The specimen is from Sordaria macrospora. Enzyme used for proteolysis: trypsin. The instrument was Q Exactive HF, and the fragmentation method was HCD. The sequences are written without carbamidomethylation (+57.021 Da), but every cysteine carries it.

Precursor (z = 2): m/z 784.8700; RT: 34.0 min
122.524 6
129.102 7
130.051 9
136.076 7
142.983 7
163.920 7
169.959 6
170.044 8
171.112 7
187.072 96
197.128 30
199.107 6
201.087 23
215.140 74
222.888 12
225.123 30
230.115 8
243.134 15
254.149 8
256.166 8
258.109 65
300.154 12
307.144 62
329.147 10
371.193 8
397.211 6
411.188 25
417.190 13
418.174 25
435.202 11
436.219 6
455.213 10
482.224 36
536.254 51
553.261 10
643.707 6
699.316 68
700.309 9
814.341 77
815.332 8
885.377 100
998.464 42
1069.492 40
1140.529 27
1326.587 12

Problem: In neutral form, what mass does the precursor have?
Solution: 1567.725 Da, i.e. (m/z − 1.00728) × 2.

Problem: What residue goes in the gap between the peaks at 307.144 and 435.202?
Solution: The separation is 128.058, consistent with glutamine (Q) at residue mass 128.059.

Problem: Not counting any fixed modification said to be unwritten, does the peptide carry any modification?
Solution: Yes. To report: deamidation on N9.

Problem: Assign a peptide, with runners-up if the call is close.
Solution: ELGEAALAN(+0.98)YTQCK [very high]

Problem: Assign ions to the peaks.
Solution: y1-H2O 129.102; immonium Y 136.076; int. LG 171.112; int. GE 187.072; int. EA 201.087; a2 215.140; b2-H2O 225.123; int. TQ 230.115; b2 243.134; int. AAL 256.166; int. GEA 258.109; b3 300.154; y2 307.144; int. GEAA 329.147; int. LGEA 371.193; b4-H2O 411.188; y3-H2O 417.190; y3-NH3 418.174; y3 435.202; b5-H2O 482.224; y4 536.254; b6-H2O 553.261; y5 699.316; y6 814.341; y7 885.377; y8 998.464; y9 1069.492; y10 1140.529; y12 1326.587

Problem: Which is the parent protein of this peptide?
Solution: Aldehyde dehydrogenase (SMACR_08869, A0A8S8ZEQ2), residues 474 to 487.

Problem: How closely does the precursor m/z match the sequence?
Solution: We calculate m/z 784.8667, so the error is +4.2 ppm.

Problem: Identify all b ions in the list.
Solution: b2 and b3.

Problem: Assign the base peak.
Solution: mz=885.377; ion=y7; description=the last 7 residues (ANYTQCK), charge 1+